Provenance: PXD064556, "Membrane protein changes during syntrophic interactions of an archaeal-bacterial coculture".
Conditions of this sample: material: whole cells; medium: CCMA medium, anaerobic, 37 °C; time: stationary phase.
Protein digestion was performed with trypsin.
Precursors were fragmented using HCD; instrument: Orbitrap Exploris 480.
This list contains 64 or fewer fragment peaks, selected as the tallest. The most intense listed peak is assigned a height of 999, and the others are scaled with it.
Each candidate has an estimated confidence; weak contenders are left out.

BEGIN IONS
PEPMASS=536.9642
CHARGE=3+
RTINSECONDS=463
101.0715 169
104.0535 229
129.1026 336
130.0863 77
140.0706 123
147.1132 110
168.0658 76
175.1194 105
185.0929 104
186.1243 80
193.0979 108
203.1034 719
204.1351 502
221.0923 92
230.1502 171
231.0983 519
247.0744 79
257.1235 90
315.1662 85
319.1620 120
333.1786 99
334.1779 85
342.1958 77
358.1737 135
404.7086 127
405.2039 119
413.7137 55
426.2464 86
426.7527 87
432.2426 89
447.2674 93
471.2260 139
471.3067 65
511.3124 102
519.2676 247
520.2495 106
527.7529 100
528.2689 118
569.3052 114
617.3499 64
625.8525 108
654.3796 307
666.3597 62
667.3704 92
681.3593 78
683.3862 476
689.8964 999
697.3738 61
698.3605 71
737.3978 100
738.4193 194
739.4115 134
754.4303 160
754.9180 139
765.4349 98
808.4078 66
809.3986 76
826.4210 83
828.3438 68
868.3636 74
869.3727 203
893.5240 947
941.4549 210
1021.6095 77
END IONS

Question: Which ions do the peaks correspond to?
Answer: 147.1132 (y1 +K) | 471.3067 (y4 +RPA) | 683.3862 (y6 +PD) | 342.1958 (y6^2) | 893.5240 (y8 +PL) | 447.2674 (y8^2) | 1021.6095 (y9 +K) | 511.3124 (y9^2) | 654.3796 (y12^2 +GQT) | 689.8964 (y13^2 +A) | 231.0983 (b2 +TE) | 129.1026 (y1-H2O) | 130.0863 (y1-NH3) | 569.3052 (y5-NH3) | 666.3597 (y6-NH3) | 617.3499 (y11-NH3^2) | 203.1034 (a2) | 230.1502 (internal TK) | 257.1235 (internal AGQ) | 358.1737 (internal AGQT) | 101.0715 (immonium Q)

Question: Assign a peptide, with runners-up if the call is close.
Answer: TEAGQTKPLPDRPAK
Certainty: 0.99

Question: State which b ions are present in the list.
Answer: b2.

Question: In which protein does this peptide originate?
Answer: Lipoprotein (DVU_0741, Q72E38, Nitratidesulfovibrio vulgaris), residues 26 to 40.

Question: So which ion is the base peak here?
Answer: m/z 689.8964 is labelled y13^2, which refers to the last 13 residues (AGQTKPLPDRPAK), charge 2+.